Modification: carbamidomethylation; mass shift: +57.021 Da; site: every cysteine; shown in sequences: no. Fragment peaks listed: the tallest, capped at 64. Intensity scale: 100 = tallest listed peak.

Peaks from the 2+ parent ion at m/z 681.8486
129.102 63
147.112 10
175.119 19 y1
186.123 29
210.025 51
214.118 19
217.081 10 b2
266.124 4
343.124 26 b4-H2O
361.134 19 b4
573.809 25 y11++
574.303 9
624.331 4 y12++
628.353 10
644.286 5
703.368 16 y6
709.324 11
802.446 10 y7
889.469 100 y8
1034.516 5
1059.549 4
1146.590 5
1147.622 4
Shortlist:
#1 DTSGISVDDVAKR: almost certain
PTMs: none
Molecular formula: C55H95N17O23
Calculated monoisotopic mass: 1361.6787 Da
Matched intensity: 50%
Cleavages seen: 7 of 12
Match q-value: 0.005
Organism: Pseudomonas putida
Precursor neutral mass: 1361.683 Da

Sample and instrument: The origin of the sample is Pseudomonas putida KT2440. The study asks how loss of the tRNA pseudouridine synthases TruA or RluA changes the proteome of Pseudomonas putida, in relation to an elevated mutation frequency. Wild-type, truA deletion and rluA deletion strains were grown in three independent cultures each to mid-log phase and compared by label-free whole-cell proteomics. Experimental condition: strain: PaW85 (KT2440 isogenic); material: whole cells; genotype: truA deletion; medium: M9 glucose + casamino acids; time: mid-log phase. The proteins were cleaved with trypsin. Instrument used: LTQ Orbitrap XL.